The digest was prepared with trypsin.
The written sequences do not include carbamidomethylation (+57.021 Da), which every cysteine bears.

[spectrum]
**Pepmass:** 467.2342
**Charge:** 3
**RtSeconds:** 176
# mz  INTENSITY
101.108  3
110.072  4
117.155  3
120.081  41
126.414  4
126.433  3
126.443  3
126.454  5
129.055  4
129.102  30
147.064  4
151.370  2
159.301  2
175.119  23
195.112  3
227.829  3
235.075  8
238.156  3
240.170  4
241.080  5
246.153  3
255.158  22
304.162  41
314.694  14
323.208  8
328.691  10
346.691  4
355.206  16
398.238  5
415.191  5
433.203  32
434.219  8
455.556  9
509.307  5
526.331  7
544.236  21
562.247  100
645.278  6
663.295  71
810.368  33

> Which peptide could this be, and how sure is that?
  KKVSM(ox)FTEEER, 99%

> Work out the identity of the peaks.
{"a1": 101.108, "immonium F": 120.081, "b2^2": 129.102, "y1": 175.119, "int. SM(ox)": 235.075, "b2-NH3": 240.170, "y2": 304.162, "y3-H2O": 415.191, "y3": 433.203, "y4-H2O": 544.236, "y4": 562.247, "y5-H2O": 645.278, "y5": 663.295, "y6": 810.368}

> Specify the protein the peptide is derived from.
Nucleoporin Nup159/Nup146 N-terminal domain-containing protein (SMACR_04904, A0A8S8ZPS7), residues 1449 to 1459.

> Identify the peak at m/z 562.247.
The ion at m/z 562.247 is y4, corresponding to the last 4 residues (EEER), charge 1+.